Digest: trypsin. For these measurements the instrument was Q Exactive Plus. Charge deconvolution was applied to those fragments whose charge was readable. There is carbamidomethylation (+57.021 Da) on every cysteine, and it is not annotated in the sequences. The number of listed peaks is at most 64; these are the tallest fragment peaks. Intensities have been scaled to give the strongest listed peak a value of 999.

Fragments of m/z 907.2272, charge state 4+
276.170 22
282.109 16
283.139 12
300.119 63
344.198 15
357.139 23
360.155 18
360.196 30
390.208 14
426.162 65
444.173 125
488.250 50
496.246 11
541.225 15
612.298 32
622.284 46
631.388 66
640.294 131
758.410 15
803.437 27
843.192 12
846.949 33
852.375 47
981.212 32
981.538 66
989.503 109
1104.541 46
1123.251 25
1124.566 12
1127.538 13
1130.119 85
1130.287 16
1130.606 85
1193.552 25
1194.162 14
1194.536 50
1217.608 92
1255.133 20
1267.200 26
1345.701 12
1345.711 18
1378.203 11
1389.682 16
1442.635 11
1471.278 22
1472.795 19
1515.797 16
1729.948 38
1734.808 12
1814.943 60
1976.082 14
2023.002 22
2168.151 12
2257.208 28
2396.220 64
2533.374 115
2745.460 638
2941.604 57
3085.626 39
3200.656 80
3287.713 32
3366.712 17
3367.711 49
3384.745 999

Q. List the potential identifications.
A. {"IQPSDGSPVPDFKPGQFVTLGLKLDGEGDKITNR": "99%"}

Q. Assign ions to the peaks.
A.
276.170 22 internal-FK
282.109 16 internal-PSD-H2O
283.139 12 internal-PGQ
300.119 63 internal-PSD
344.198 15 none
357.139 23 internal-PSDG
360.155 18 internal-PDF
360.196 30 none
390.208 14 y3+
426.162 65 none
444.173 125 internal-PSDGS
488.250 50 internal-PDFK
496.246 11 none
541.225 15 internal-PSDGSP
612.298 32 none
622.284 46 none
631.388 66 y5+
640.294 131 none
758.410 15 y14++
803.437 27 y7+
843.192 12 none
846.949 33 none
852.375 47 none
981.212 32 y27+++
981.538 66 y27+++ isotope
989.503 109 y9+
1104.541 46 y10+
1123.251 25 none
1124.566 12 none
1127.538 13 none
1130.119 85 none
1130.287 16 none
1130.606 85 none
1193.552 25 none
1194.162 14 none
1194.536 50 none
1217.608 92 y11+
1255.133 20 none
1267.200 26 y23++
1345.701 12 none
1345.711 18 y12+
1378.203 11 none
1389.682 16 none
1442.635 11 none
1471.278 22 y27++
1472.795 19 none
1515.797 16 y14+
1729.948 38 y16+
1734.808 12 none
1814.943 60 none
1976.082 14 y18+
2023.002 22 none
2168.151 12 none
2257.208 28 none
2396.220 64 none
2533.374 115 y23+
2745.460 638 y25+
2941.604 57 y27+
3085.626 39 y29+
3200.656 80 y30+
3287.713 32 y31+
3366.712 17 y32-H2O+
3367.711 49 y32-NH3+
3384.745 999 y32+

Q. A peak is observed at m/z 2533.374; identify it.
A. The peak at m/z 2533.374 is assigned to y23+, which represents the last 23 residues (FKPGQFVTLGLKLDGEGDKITNR), charge 1+.

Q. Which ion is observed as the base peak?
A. Peak m/z 3384.745 -> y32+: the last 32 residues (PSDGSPVPDFKPGQFVTLGLKLDGEGDKITNR), charge 1+.

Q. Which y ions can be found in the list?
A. y3, y5, y7, y9, y10, y11, y12, y14, y16, y18, y23, y25, y27, y29, y30, y31 and y32.

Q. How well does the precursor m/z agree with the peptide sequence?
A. Theoretical m/z = 907.2270, thus error = +0.3 ppm.